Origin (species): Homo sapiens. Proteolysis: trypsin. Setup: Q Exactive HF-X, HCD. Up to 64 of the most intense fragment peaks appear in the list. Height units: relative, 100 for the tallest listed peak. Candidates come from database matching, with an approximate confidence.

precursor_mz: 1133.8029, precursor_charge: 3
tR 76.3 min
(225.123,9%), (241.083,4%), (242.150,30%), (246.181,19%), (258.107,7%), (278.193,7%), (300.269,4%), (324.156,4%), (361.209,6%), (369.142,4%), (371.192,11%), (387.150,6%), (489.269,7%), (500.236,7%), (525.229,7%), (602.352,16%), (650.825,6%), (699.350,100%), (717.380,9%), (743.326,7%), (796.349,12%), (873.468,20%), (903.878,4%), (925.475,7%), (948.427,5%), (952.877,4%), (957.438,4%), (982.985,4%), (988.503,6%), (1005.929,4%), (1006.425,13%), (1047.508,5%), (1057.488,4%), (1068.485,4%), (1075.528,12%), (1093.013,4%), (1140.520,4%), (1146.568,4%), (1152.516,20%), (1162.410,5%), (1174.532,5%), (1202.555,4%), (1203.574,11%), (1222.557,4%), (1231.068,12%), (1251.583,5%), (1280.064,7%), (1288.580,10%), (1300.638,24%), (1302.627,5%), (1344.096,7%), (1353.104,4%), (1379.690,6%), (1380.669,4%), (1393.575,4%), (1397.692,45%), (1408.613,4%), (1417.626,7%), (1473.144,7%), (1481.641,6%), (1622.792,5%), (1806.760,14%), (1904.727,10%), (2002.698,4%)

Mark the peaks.
225.123	b2-NH3
242.150	b2
246.181	y2
258.107	QE internal
361.209	y3
369.142	QEE-H2O internal
371.192	b3
387.150	QEE internal
489.269	y4
500.236	b4
525.229	PPGASD internal
602.352	y5
650.825	y13^2
699.350	y14^2
717.380	y6
743.326	b6
873.468	y8
925.475	y19^2
952.877	b18-H3PO4^2
982.985	y20^2
988.503	y9
1047.508	y21^2
1075.528	y10
1146.568	y11
1203.574	y12
1280.064	y26-H3PO4^2
1300.638	y13
1379.690	y14-H2O
1380.669	y14-NH3
1397.692	y14
1622.792	y17
1904.727	b18-H3PO4
2002.698	b18

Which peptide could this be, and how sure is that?
LQEEQDGGS[Phospho]S[Phospho]DEDRAGPAPPGASDGVDIQDVK
Estimated probability: 0.99

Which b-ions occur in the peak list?
b2, b3, b4, b6 and b18.

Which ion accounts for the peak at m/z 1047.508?
What appears at m/z 1047.508 is y21^2, namely the last 21 residues (EDRAGPAPPGASDGVDIQDVK), charge 2+.

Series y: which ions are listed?
y2, y3, y4, y5, y6, y8, y9, y10, y11, y12, y13, y14, y17, y19, y20 and y21.

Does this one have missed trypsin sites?
Missed sites: 1, after R14.